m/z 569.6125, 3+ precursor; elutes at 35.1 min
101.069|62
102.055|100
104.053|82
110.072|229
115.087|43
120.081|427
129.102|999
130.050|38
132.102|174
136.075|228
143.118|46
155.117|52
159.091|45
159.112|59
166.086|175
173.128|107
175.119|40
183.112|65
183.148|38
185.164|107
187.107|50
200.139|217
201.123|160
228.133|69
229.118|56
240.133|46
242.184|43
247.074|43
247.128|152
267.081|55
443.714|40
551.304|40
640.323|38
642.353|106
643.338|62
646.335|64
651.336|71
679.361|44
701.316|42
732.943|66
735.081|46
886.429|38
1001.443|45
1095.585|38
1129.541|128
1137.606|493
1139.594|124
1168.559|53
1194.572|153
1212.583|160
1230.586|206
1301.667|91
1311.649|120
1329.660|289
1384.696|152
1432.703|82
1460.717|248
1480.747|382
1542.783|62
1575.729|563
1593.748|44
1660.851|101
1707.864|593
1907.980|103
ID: RIKEDEDDKTVMDL
Probability: 99%
Not ruled out: none
Molecular formula: C70H119N19O28S
Intensity explained: 30%
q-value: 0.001
Source protein: Endoplasmin (Hsp90b1, P08113)
Position in protein: 700-713
Species: Mus musculus
Matched peaks:
102.055  Imm-E
104.053  Imm-M
132.102  y1
229.118  y2-H2O
247.128  y2
443.714  b7++
642.353  b5
886.429  b7
1001.443  b8
1129.541  b9
1212.583  b10-H2O
1230.586  b10
1301.667  a11
1311.649  b11-H2O
1329.660  b11
1432.703  a12
1460.717  b12
1575.729  b13

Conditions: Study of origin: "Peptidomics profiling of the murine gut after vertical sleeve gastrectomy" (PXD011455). Material from Mus musculus was analysed. Sample details: extract: 80% acetonitrile supernatant, HLB solid phase extraction, reduced and alkylated peptides. Enzyme: none (no digestion step). The spectra were recorded on Q Exactive.